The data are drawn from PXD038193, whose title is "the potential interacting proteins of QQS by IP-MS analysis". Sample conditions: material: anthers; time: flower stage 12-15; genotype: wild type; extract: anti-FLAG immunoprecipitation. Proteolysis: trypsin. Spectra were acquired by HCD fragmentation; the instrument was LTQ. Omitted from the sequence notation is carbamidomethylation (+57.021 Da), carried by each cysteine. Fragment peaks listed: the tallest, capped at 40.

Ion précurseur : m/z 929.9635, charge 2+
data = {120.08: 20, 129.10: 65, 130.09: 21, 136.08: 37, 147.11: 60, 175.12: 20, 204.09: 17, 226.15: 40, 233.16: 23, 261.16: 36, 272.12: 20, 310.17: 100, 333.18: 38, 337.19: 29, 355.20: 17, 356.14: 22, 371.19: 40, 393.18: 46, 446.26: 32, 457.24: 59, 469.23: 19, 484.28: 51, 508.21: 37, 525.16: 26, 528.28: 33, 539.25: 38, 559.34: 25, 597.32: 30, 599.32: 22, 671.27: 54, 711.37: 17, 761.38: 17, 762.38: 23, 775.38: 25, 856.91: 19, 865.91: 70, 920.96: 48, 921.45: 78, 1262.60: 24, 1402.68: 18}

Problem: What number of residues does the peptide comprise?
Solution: 15 residues long.

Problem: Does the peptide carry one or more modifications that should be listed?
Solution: Nope.

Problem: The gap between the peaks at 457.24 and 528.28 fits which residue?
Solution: A gap of 71.04 fits alanine (A), residue mass 71.04.

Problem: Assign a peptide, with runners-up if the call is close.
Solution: KPEEINKEEYAAFYK, probability 99%

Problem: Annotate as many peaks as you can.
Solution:
120.08: F immonium
129.10: y1-H2O
130.09: y1-NH3
136.08: Y immonium
147.11: y1
226.15: b2
310.17: y2
337.19: b3-H2O
355.20: b3
356.14: internal PEE
457.24: y3
469.23: internal PEEI
528.28: y4
597.32: b5
599.32: y5
711.37: b6
762.38: y6
775.38: b13++
856.91: b14++
865.91: y14++
920.96: p-H2O++
921.45: p-NH3++
1262.60: y10
1402.68: b12

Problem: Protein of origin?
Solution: Heat shock protein 90-2 (HSP90-2, P55737), residues 271 to 285 (other genes whose proteins hold it: 9).

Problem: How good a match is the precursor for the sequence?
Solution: The m/z calculates to 929.9647, so the error is -1.3 ppm.